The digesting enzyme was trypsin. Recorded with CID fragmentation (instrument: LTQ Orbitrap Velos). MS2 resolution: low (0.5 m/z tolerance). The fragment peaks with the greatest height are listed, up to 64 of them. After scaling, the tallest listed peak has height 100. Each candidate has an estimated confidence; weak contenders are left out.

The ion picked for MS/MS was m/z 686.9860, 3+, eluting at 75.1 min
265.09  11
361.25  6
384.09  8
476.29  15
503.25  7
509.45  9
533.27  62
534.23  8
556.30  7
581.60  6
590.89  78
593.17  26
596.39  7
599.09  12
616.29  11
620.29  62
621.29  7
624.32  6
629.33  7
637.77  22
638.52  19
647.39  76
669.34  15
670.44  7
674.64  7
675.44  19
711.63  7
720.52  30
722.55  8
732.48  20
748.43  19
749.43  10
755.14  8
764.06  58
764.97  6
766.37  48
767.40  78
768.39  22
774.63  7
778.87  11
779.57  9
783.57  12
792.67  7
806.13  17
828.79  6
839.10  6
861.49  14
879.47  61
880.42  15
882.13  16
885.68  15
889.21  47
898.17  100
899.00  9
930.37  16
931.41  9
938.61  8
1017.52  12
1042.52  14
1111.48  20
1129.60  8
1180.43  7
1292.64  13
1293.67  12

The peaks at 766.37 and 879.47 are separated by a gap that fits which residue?
The peaks are 113.10 apart, matching leucine or isoleucine (L/I) with residue mass 113.08.

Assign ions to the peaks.
898.17 is y16++, 590.89 is y10++, 767.40 is y7, 647.39 is y11++, 533.27 is y5, 620.29 is y6, 879.47 is b8, 764.06 is b13++, 766.37 is b7, 720.52 is b12++, 768.39 is y7 iso1, 732.48 is y13++, 748.43 is b7-H2O, 806.13 is y14++, 930.37 is y8, 880.42 is b8 iso1, 885.68 is b16++, 476.29 is y4, 1042.52 is b9, 861.49 is b8-H2O, 1292.64 is b11, 1017.52 is y9, 783.57 is b14-H2O++, 265.09 is b2, 749.43 is b7-H2O iso1, 509.45 is y9++, 931.41 is y8 iso1, 755.14 is b13-H2O++, 534.23 is y5 iso1, 1129.60 is b10, 556.30 is b10-H2O++, 1180.43 is y10, 596.39 is b5, 621.29 is y6 iso1, 792.67 is b14++, 361.25 is y3

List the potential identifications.
YTPSFGLIYSYFSGDADR
Match confidence: almost certain

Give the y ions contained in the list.
y3, y4, y5, y6, y7, y8, y9, y10, y11, y13, y14 and y16.